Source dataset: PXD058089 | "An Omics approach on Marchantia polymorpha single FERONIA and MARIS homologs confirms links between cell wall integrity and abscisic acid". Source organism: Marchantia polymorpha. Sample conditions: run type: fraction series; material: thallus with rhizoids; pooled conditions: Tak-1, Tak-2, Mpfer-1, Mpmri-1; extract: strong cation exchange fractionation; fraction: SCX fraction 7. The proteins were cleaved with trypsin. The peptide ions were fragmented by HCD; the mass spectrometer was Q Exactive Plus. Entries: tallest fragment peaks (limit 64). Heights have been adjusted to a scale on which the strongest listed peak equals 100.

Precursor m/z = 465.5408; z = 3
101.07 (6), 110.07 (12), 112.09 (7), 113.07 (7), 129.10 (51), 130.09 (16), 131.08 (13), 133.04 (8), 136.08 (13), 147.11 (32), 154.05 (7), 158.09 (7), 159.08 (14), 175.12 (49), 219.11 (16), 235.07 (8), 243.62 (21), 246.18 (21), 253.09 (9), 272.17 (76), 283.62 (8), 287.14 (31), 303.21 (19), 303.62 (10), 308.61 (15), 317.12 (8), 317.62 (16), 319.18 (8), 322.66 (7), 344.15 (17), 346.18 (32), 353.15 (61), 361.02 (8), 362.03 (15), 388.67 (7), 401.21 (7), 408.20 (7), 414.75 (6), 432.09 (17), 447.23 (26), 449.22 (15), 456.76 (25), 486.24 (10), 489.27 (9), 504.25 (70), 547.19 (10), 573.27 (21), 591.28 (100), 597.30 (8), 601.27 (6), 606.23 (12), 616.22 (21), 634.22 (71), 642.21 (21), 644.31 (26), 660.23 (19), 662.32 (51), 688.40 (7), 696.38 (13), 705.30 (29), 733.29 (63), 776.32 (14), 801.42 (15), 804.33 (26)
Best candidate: C[+57.0215]DRDSVASGTGNR (secure)
Elemental formula: C51H87N21O23S
Calculated monoisotopic mass: 1393.6004 Da
Matched intensity: 55%
Cleavages seen: 8 of 12
Taxon: Marchantia polymorpha
Neutral mass: 1393.601 Da
Termini: one end was not made by the enzyme
Stretches of unproven order: C1-D4, G11-N12
Labelled peaks: 112.09 (immonium R-NH3) | 131.08 (int AS-CO) | 133.04 (a1) | 158.09 (y1-NH3) | 159.08 (int AS) | 175.12 (y1) | 243.62 (y5-H2O^2) | 287.14 (y6-H2O^2) | 308.61 (b5-H2O^2) | 317.62 (b5^2) | 322.66 (y7-H2O^2) | 346.18 (y3) | 447.23 (y4) | 486.24 (y5-H2O) | 504.25 (y5) | 547.19 (b4) | 573.27 (y6-H2O) | 591.28 (y6) | 606.23 (a5) | 616.22 (b5-H2O) | 634.22 (b5) | 644.31 (y7-H2O) | 662.32 (y7) | 705.30 (a6) | 733.29 (b6) | 804.33 (b7)